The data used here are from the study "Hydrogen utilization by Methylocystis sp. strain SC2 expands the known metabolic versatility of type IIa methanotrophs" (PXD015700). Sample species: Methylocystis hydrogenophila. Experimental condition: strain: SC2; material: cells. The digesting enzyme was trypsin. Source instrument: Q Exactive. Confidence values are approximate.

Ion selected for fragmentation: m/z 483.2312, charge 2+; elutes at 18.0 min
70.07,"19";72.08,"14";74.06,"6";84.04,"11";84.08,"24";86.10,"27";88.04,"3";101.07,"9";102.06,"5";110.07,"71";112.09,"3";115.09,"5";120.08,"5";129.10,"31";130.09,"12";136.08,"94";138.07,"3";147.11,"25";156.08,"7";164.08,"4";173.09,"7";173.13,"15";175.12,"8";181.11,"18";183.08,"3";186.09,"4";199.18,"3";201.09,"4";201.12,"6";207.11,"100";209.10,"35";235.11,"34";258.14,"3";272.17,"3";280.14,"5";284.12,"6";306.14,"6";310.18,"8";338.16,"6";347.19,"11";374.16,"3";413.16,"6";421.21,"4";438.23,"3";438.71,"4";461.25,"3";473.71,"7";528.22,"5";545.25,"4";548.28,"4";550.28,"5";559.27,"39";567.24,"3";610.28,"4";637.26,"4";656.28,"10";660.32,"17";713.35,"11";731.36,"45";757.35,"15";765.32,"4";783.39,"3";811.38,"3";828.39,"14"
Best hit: HAFGDQYK
Confidence: 90%
Also possible: none in contention
PTMs: none
Formula: C44H60N12O13
Calculated monoisotopic mass: 964.4403 Da
Error: +7.8 ppm
Matched intensity: 46%
Labelled peaks:
136.08  immonium Y
110.07  immonium H
209.10  b2
129.10  y1-H2O
147.11  y1
84.08  immonium K-NH3
181.11  a2
757.35  y6
828.39  y7
130.09  y1-NH3
84.04  immonium Q-NH3
656.28  b6
101.07  immonium Q
310.18  y2
338.16  b3-H2O
528.22  b5
120.08  immonium F
610.28  y5
421.21  y3-NH3
438.23  y3
88.04  immonium D